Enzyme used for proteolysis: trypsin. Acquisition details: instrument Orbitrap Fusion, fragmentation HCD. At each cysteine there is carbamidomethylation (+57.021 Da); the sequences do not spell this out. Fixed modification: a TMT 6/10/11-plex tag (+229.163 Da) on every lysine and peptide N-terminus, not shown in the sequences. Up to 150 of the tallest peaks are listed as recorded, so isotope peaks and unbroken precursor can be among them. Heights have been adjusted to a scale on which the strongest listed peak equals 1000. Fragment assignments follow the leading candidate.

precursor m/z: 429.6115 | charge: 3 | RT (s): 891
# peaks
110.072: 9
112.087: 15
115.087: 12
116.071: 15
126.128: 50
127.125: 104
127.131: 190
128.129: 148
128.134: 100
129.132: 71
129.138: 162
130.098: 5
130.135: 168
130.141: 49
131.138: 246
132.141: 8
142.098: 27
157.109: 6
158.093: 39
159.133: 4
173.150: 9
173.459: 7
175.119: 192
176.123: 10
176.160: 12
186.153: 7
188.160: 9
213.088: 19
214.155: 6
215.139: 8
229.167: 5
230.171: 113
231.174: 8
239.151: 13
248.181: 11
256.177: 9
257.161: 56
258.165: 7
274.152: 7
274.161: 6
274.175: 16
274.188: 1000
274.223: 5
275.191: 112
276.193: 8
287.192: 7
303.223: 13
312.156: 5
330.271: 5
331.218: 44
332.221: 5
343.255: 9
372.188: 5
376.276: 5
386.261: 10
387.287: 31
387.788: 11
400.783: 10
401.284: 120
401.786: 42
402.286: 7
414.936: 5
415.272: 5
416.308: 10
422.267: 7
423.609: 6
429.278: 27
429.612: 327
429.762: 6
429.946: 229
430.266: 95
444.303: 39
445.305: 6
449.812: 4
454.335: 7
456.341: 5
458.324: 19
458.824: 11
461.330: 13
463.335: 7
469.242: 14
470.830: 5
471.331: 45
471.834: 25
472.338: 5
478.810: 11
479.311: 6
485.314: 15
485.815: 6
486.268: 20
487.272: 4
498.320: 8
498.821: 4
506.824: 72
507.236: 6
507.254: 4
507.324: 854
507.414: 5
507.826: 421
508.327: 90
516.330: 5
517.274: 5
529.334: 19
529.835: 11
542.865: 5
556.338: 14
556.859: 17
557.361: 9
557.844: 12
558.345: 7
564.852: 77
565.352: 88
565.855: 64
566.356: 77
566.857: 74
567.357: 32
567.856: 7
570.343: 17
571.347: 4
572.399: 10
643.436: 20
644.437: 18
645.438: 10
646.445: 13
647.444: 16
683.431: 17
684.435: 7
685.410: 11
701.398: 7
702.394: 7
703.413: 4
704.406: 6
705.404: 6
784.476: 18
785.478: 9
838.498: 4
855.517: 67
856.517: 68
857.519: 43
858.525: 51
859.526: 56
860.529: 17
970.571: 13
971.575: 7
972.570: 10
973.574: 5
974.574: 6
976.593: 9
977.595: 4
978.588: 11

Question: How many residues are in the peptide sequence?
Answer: Its length is 7 residues.

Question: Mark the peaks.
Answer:
m/z 112.087: imm R-NH3
m/z 126.128: tag reporter
m/z 127.125: tag reporter
m/z 127.131: tag reporter
m/z 128.129: tag reporter
m/z 128.134: tag reporter
m/z 129.132: tag reporter
m/z 129.138: tag reporter
m/z 130.135: tag reporter
m/z 130.141: tag reporter
m/z 131.138: tag reporter
m/z 132.141: tag reporter 13C
m/z 157.109: y1-H2O
m/z 158.093: y1-NH3
m/z 175.119: y1
m/z 176.123: y1 13C
m/z 213.088: internal PD
m/z 230.171: intact tag
m/z 231.174: intact tag 13C
m/z 256.177: y2-H2O
m/z 257.161: y2-NH3
m/z 258.165: y2-NH3 13C
m/z 274.188: y2
m/z 275.191: y2 13C
m/z 276.193: y2 13C2
m/z 303.223: a1
m/z 312.156: internal PDV
m/z 331.218: b1
m/z 332.221: b1 13C
m/z 372.188: y3-NH3
m/z 401.284: b3^2
m/z 401.786: b3^2 13C
m/z 402.286: b3^2 13C2
m/z 416.308: a2
m/z 422.267: y5^2
m/z 423.609: precursor-H2O^3
m/z 429.612: precursor^3
m/z 429.946: precursor^3 13C
m/z 444.303: b2
m/z 445.305: b2 13C
m/z 449.812: b4^2
m/z 469.242: y4-NH3
m/z 478.810: y6^2
m/z 479.311: y6^2 13C
m/z 486.268: y4
m/z 487.272: y4 13C
m/z 498.320: b5-H2O^2
m/z 498.821: b5-H2O^2 13C
m/z 507.324: b5^2
m/z 507.826: b5^2 13C
m/z 508.327: b5^2 13C2
m/z 556.859: b6^2
m/z 557.361: b6^2 13C
m/z 570.343: internal KPD
m/z 571.347: internal KPD 13C
m/z 683.431: internal IKPD
m/z 684.435: internal IKPD 13C

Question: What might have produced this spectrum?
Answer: TIKPDVR
Est. probability: 98%

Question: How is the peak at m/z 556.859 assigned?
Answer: m/z 556.859 is identified as b6^2, representing the first 6 residues (TIKPDV), charge 2+.

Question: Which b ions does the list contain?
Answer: b1, b2, b3, b4, b5 and b6.

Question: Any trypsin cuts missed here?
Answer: No, none.

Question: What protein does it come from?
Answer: Fibronectin (FN1, P02751), residues 1951 to 1957.